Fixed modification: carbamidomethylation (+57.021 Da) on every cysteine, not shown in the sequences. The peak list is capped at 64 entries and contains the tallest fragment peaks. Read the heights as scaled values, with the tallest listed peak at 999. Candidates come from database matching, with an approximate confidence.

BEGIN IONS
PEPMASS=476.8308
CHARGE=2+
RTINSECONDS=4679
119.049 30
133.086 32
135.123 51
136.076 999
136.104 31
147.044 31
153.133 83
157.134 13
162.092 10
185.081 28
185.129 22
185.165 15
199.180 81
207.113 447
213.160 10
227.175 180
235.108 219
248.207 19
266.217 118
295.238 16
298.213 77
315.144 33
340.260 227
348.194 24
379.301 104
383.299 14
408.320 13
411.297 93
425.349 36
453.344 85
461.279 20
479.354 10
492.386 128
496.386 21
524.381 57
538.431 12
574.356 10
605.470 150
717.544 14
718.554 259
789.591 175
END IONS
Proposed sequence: YALLLLLK(+6)
Conf.: 98%
Calculated mass: 951.6464 Da | Mass error: +0.7 ppm | Cleavages seen: 7 of 7 | Order not shown by the fragments: none
Annotation:
135.123 → y_1-H2O
136.076 → imm Y
153.133 → y_1
157.134 → internal AL-CO
185.129 → internal AL
199.180 → internal LL-CO
207.113 → a_2
227.175 → internal LL
235.108 → b_2
248.207 → y_2-H2O
266.217 → y_2
298.213 → internal ALL
340.260 → internal LLL
348.194 → b_3
379.301 → y_3
411.297 → internal ALLL
453.344 → internal LLLL
461.279 → b_4
492.386 → y_4
574.356 → b_5
605.470 → y_5
718.554 → y_6
789.591 → y_7

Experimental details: Organism: Mus musculus. Sample details: material: liver; genotype: Acsf3 knockdown (sh-Acsf3); time: 21 hour; extract: anti-malonyl-lysine antibody enrichment; spike-in: heavy SILAC liver reference mix. Proteolysis was carried out with trypsin. The instrument was Orbitrap Exploris 480, and the fragmentation method was HCD.